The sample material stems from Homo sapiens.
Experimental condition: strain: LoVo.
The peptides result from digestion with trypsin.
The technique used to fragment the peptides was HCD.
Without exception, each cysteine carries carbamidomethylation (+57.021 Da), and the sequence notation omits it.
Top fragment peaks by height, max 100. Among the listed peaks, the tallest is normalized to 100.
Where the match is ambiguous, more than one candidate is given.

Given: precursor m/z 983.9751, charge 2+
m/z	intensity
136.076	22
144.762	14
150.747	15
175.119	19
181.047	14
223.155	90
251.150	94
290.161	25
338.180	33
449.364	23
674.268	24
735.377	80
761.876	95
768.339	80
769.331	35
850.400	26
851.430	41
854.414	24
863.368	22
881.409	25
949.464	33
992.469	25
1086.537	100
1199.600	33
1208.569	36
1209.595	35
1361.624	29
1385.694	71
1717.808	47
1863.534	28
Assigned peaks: 175.119 -> y1 +R; 735.377 -> y7; 850.400 -> y8 +D; 949.464 -> y9 +V; 1086.537 -> y10 +H; 1199.600 -> y11 +L; 1385.694 -> y12 +W; 761.876 -> y13++ +H; 768.339 -> b6; 881.409 -> b7 +L; 223.155 -> int(LH-CO); 251.150 -> int(LH)
Likeliest peptide: SEEVHWLHVDMGVSSVR [near certain]
Modified residues: none; Molecular formula: C85H131N25O27S; Precursor mass error: -0.5 ppm; Order not fixed by the main ion series: S1-V4, M11-V16